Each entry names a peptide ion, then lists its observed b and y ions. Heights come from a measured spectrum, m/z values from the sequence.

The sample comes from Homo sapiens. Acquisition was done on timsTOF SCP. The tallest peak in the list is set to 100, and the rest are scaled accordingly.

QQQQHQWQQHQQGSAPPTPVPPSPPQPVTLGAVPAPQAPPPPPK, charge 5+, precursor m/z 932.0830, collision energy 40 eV
257.124 53 b2
464.766 100 y9++
548.811 68 y11++
743.340 41 b11++
928.525 44 y9
964.438 82 b7
1028.583 63 y21++
1062.491 80 b18++
1096.615 29 y11
1160.552 31 b20++

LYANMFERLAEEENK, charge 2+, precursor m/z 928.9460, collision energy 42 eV
348.192 73 b3
390.198 100 y3
462.235 58 b4
519.241 36 y4
648.284 18 y5
1117.548 40 y9
1509.700 35 y12

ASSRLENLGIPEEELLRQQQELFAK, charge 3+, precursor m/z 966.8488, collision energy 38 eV
365.218 42 y3
758.379 36 b7
928.485 56 b9
929.489 100 y15++
1041.569 45 b10
1147.622 29 y9

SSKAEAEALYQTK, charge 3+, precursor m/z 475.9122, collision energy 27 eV
248.160 21 y2
374.203 8 b4
376.219 32 y3
503.246 41 b5
539.282 100 y4
574.283 31 b6
626.333 15 y11++
652.366 23 y5
703.326 35 b7
723.404 31 y6
774.363 52 b8
852.446 40 y7

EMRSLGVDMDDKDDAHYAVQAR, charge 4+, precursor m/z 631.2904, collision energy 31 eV
417.191 39 b3
444.716 41 b8++
458.243 43 y8++
473.283 72 y4
504.223 34 b4
544.320 62 y5
573.270 70 y10++
617.308 47 b5
637.318 76 y11++
674.329 61 b6
694.831 78 y12++
707.383 84 y6
752.345 86 y13++
773.397 66 b7
804.337 55 b14++
817.865 54 y14++
839.856 45 b15++
844.442 38 y7
875.378 44 y15++
888.424 74 b8
915.480 41 y8
1145.533 100 y10

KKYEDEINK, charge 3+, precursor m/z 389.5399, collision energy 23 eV
261.156 97 y2
374.240 61 y3
397.190 51 b6++
503.282 59 y4
510.753 75 b8++
519.759 100 y8++
618.309 58 y5
664.330 39 b5
747.352 49 y6
793.373 16 b6
910.415 47 y7

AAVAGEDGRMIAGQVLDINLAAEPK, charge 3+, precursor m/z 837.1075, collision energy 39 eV
242.150 18 b3
244.166 61 y2
313.187 57 b4
370.208 5 b5
373.208 100 y3
414.204 74 b9++
444.245 34 y4
479.724 66 b10++
499.251 63 b6
515.282 69 y5
542.306 76 y10++
571.785 56 b12++
591.840 74 y11++
600.296 87 b13++
614.278 34 b7
628.366 20 y6
664.325 55 b14++
713.859 54 b15++
742.409 33 y7
855.493 34 y8
941.478 62 b19++
958.441 45 b10
970.520 39 y9
998.020 59 b20++
1006.036 48 y19++
1070.557 36 y20++
1071.525 24 b11
1083.604 31 y10
1099.068 43 y21++
1134.586 49 y22++
1142.562 13 b12
1182.673 57 y11